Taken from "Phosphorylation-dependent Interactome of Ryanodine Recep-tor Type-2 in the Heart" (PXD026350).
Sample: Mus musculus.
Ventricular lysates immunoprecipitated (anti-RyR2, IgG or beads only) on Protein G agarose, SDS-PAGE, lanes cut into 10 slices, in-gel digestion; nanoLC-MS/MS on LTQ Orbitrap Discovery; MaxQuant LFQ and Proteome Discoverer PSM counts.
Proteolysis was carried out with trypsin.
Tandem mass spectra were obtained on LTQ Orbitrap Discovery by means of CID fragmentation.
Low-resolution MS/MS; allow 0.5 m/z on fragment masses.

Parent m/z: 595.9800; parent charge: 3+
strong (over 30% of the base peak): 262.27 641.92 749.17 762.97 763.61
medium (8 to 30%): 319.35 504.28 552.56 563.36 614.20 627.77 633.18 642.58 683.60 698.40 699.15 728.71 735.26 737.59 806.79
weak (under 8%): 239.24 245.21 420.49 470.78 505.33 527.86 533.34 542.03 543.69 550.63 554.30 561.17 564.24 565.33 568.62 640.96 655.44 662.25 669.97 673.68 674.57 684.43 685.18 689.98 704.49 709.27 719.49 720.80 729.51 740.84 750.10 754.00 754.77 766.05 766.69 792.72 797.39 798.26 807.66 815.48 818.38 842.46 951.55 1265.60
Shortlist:
1. (cam)-VRQLERENAELESR: likely
Annotation: 262.27 = y2 | 504.28 = y4 | 633.18 = y5 | 704.49 = y6 | 818.38 = y7 | 552.56 = y9^2 | 737.59 = y12^2 | 815.48 = y13^2 | 554.30 = b4 | 683.60 = b5 | 542.03 = b8^2 | 641.92 = b10^2 | 698.40 = b11^2 | 762.97 = b12^2 | 245.21 = y2-17 | 728.71 = y12-18^2 or y12-17^2 | 806.79 = b13^2 or y13-18^2 | 505.33 = y4 13C